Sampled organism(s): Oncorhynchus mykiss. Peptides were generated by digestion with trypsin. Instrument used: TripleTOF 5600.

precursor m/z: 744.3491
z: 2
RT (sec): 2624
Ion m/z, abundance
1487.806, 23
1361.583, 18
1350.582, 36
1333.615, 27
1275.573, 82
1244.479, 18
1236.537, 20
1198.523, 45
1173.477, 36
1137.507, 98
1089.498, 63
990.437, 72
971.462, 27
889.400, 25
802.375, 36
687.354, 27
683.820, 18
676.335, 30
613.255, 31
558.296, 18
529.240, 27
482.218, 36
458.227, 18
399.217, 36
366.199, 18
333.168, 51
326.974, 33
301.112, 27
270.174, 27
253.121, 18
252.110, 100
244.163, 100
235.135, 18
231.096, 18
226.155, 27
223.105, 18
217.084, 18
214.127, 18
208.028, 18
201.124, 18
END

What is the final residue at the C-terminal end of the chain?
K, that is, lysine.

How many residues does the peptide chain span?
13 amino acid residues.

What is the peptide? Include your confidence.
* HNVMMSTEWGAPK	0.90

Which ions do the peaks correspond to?
252.110 -> b2 | 244.163 -> y2 | 1137.507 -> y10 | 333.168 -> b3-H2O | 482.218 -> b4 | 1173.477 -> b10 | 613.255 -> b5 | 226.155 -> y2-H2O | 687.354 -> y6 | 1333.615 -> y12-NH3 | 558.296 -> y5

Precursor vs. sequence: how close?
Referenced to the computed m/z of 744.3421, the error is +9.4 ppm.

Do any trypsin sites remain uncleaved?
No, none.